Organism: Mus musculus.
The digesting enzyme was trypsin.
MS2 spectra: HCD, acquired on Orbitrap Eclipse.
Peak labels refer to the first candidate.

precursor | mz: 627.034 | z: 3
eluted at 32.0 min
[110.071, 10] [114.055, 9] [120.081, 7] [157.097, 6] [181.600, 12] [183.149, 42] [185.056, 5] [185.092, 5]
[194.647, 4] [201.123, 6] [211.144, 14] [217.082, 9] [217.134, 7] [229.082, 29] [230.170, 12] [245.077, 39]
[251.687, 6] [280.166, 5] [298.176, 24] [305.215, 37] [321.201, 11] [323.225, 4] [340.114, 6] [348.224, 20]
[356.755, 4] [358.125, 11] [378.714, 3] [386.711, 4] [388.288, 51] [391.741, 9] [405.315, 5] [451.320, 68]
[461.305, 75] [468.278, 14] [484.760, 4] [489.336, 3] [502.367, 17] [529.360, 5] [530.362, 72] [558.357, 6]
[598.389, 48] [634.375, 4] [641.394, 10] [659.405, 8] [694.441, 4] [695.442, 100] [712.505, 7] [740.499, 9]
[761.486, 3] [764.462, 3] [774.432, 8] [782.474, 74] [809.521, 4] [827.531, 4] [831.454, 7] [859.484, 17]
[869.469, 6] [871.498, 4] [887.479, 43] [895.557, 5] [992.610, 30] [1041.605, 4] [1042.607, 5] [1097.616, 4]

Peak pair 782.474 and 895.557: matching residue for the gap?
Difference 113.083, in line with leucine or isoleucine (L/I) (residue mass 113.084).

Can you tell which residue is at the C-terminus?
Lysine, symbol K.

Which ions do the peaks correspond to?
y1 451.320, y2 598.389, y3 695.442, y3(2+) 348.224, y4 782.474, y4(2+) 391.741, y5 895.557, y6 992.610, y8(2+) 761.486, b1 114.055, b2 229.082, b3 358.125, b5 887.479, b7 1097.616, y4-18 764.462, b3-18 340.114, b5-18 869.469, a5 859.484, internal SP-28 157.097, internal PI-28 183.149, internal SP 185.092, internal IS 201.123, internal PI 211.144, internal DE-28 217.082, internal DE 245.077, internal PIS-18 280.166, internal PIS 298.176, internal PK(tmtpro)-28 502.367, internal PK(tmtpro) 530.362, internal EPK(tmtpro)-18 641.394, internal EPK(tmtpro) 659.405, internal PK(tmtpro)PI 740.499, internal DEPK(tmtpro) 774.432, internal PK(tmtpro)PIS 827.531, immonium F 120.081, cleaved tag 305.215

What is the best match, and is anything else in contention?
1) (ac)-ADEPK(tmtpro)PISPFK(tmtpro): 0.99